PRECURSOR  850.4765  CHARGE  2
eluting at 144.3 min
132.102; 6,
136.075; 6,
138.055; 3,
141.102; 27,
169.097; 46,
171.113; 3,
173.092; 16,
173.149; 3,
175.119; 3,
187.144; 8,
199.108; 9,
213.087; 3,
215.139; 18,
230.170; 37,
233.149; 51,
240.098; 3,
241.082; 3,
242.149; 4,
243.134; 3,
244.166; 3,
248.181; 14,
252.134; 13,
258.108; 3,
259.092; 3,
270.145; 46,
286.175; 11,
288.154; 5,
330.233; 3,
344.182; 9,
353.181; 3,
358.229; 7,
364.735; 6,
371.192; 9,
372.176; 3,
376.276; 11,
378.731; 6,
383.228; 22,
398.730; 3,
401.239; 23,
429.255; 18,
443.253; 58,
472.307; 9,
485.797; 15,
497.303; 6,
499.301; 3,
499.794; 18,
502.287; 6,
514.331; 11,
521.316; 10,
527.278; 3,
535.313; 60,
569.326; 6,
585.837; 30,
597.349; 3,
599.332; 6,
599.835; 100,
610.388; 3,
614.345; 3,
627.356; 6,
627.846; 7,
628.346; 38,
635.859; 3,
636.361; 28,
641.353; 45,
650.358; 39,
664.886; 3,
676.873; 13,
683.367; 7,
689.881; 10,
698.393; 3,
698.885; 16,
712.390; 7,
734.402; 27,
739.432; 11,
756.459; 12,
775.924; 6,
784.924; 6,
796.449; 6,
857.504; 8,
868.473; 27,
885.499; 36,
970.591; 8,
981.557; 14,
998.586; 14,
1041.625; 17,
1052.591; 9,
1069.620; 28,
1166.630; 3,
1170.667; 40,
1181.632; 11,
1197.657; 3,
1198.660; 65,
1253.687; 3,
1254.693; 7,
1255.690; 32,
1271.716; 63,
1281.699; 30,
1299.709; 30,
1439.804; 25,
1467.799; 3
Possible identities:
- (+229.16)-QRLEEIAETPATI | near certain, 99%
Elemental formula: C71[13C]4H127N18[15N]O25; Calculated mass: 1698.9355 Da; Precursor mass error: +1.7 ppm; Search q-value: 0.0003; Protein: Ras association domain-containing protein 2 (RASSF2, P50749); Precursor neutral mass: 1698.938 Da; Order not fixed by the main ion series: L3-E4
Annotation: 132.102 y1 | 233.149 y2 | 401.239 y4 | 502.287 y5 | 358.229 b1 | 514.331 b2 | 756.459 b4 | 885.499 b5 | 998.586 b6 | 499.794 b6++ | 1069.620 b7 | 535.313 b7++ | 1198.660 b8 | 599.835 b8++ | 1299.709 b9 | 650.358 b9++ | 698.885 b10++ | 1467.799 b11 | 734.402 b11++ | 784.924 b12++ | 215.139 y2-H2O | 286.175 y3-H2O | 383.228 y4-H2O | 497.303 b2-NH3 | 610.388 b3-NH3 | 739.432 b4-NH3 | 868.473 b5-NH3 | 981.557 b6-NH3 | 1052.591 b7-NH3 | 1181.632 b8-NH3 | 1281.699 b9-H2O | 641.353 b9-H2O++ | 689.881 b10-H2O++ | 775.924 b12-H2O++ | 330.233 a1 | 857.504 a5 | 970.591 a6 | 1041.625 a7 | 1170.667 a8 | 1271.716 a9 | 1439.804 a11 | 141.102 PA-CO internal | 169.097 PA internal | 171.113 TP-CO internal | 173.092 AT internal | 199.108 TP internal | 241.082 EE-H2O internal | 243.134 LE internal | 252.134 TPA-H2O internal | 259.092 EE internal | 270.145 TPA internal | 371.192 TPAT internal | 372.176 LEE internal | 230.170 intact tag

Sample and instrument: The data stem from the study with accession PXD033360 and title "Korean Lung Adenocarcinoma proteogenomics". The sample analysed here came from Homo sapiens. The protein sample was treated with trypsin for digestion. Mass spectrometer: Q Exactive. Fragmentation method: HCD.